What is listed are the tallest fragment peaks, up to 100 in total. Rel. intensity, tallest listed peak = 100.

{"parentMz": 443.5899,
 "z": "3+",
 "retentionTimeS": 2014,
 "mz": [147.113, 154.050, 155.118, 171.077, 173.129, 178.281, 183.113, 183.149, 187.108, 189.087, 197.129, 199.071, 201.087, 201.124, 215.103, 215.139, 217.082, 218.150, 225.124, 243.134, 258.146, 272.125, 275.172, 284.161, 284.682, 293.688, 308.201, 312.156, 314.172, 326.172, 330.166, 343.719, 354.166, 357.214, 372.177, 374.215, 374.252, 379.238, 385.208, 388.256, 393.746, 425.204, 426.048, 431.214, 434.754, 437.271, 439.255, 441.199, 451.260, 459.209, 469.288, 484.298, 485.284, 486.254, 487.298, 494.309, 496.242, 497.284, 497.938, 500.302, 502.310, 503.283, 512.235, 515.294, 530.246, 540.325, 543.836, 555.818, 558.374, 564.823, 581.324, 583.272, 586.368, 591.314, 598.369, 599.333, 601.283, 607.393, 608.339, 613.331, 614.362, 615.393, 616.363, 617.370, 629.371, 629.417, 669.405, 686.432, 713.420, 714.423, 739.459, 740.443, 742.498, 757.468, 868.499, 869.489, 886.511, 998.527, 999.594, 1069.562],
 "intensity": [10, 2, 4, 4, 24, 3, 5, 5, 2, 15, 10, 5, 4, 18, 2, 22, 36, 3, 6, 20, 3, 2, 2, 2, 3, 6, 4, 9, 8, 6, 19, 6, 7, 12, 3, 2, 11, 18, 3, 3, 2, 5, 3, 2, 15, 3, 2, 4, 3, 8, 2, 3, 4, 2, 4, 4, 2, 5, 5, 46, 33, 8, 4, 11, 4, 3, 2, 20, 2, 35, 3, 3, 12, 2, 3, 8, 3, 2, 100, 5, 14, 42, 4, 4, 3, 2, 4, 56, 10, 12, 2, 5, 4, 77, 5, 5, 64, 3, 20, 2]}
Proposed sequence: LSELEAALQRAK (very high, 99%)
Modified residues: none
Elemental formula: C57H101N17O19
Monoisotopic mass: 1327.7460 Da
Precursor mass error: +1.4 ppm
Matched intensity: 77%
Cleavages seen: 11 of 11
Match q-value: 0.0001
Organism: Homo sapiens
Order taken from the database: none
Annotation: y11^2 = 608.339, y7 = 757.468, y8 = 886.511, y6 = 686.432, y9^2 = 500.302, y5 = 615.393, internal SE = 217.082, y10^2 = 564.823, y4 = 502.310, a2 = 173.129, internal EL-28 = 215.139, y9 = 999.594, internal EL = 243.134, y10-18^2 = 555.818, b3 = 330.166, b2 = 201.124, y7^2 = 379.238, y8-18^2 = 434.754, internal SE-28 = 189.087, y3 = 374.252, y1 = 147.113, b3-18 = 312.156, internal SELE = 459.209, y11-18^2 = 599.333, internal LEA = 314.172, internal ELE-18 = 354.166, internal EL-18 = 225.124, y6^2 = 343.719, y8-18 = 868.499, internal SE-18 = 199.071, y8-17 = 869.489, b2-18 = 183.113, y7-17 = 740.443, y5^2 = 308.201, y6-17 = 669.405, y4-17 = 485.284, internal EA = 201.087, y2 = 218.150, internal ELE = 372.177, y5-17 = 598.369, internal LEAA = 385.208, y4-18 = 484.298, internal ALQR = 469.288, internal EAA = 272.125

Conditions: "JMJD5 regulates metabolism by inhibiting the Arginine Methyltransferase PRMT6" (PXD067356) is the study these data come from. Organisms in this study: Homo sapiens and Mus musculus. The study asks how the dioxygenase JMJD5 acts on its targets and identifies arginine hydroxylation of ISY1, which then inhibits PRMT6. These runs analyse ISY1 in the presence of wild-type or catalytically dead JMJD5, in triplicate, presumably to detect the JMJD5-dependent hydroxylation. Conditions of this sample: genotype: JMJD5 wild type. Peptides were generated by digestion with trypsin. Instrument used: Orbitrap Fusion Lumos. Fragmentation used: HCD.